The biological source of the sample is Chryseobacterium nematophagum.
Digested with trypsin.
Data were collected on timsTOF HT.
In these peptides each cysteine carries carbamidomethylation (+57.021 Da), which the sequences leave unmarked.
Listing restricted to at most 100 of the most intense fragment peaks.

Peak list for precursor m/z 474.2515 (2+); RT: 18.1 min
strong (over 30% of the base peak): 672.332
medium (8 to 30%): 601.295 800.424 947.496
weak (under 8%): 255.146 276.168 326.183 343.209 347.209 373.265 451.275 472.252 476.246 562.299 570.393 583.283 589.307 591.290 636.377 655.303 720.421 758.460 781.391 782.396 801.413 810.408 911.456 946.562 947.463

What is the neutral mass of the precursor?
946.488 Da, from (m/z − 1.00728) × 2.

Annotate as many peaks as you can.
255.15: y2-NH3, 276.17: b2, 326.18: y3-NH3, 343.21: y3, 347.21: b3, 472.25: y4, 476.25: b4, 583.28: y5-H2O, 601.30: y5, 655.30: y6-NH3, 672.33: y6, 800.42: y7, 947.50: precursor

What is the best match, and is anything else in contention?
{"FKAEQ(+0.98)APR": "99%"}

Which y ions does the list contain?
y3, y4, y5, y6 and y7.

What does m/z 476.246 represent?
The peak at m/z 476.246 comes from b4, that is, the first 4 residues (FKAE), charge 1+.